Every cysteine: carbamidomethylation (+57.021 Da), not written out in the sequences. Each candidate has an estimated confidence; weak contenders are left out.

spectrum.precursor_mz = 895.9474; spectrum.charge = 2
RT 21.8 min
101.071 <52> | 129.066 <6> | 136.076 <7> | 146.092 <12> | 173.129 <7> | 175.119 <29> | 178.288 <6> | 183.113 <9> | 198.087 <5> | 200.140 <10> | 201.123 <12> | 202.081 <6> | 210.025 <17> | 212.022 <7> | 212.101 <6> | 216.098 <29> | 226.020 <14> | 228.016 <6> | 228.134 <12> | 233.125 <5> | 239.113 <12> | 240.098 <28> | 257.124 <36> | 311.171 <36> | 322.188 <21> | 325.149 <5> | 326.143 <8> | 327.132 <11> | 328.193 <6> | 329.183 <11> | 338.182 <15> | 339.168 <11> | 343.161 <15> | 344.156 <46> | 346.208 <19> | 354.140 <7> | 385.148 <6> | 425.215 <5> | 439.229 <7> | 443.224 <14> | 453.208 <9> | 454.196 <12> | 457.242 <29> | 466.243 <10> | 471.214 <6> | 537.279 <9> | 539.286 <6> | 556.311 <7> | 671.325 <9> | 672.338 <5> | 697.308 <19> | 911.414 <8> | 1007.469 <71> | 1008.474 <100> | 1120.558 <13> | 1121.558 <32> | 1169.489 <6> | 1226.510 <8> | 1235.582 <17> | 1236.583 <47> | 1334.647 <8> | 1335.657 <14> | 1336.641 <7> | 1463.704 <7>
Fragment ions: 1007.469 y8; 101.071 imm. Q; 1236.583 b11-H2O; 344.156 int SQQ; 311.171 b3-H2O; 457.242 b4; 175.119 y1; 697.308 y5; 1235.582 y10; 338.182 y2; 343.161 int QVD; 443.224 int SQQV; 1120.558 y9; 201.123 b2; 329.183 b3; 466.243 y3; 537.279 y4; 183.113 b2-H2O; 671.325 b6; 1334.647 y11; 326.143 int SQQ-H2O; 439.229 b4-H2O; 556.311 b5; 173.129 a2; 136.076 imm. Y; 539.286 b5-NH3
Call: ISQQVDLPNVCAQYR - confident, 99%
Mass error: +1.2 ppm
Share of listed intensity explained: 50%
Cleavages seen: 11 of 14
Protein: Nuclear pore complex protein Nup155 (nup155.L, Q7ZWL0)
Organism: Xenopus laevis
Measured neutral mass: 1789.880 Da
Order taken from the database: I1-S2, P8-V10

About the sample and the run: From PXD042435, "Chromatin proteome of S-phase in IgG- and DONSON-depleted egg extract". Sample from Xenopus laevis. Chromatin isolated, run 1 cm on 5-20% gradient gel, cut into 10 bands, in-gel trypsin digestion, nano LC-MS/MS 30 min gradient on Orbitrap Fusion Lumos, data-dependent acquisition. Sample conditions: material: egg extract replicating chromatin; fraction: band 05. The sample was digested using trypsin. Instrument | Orbitrap Fusion Lumos.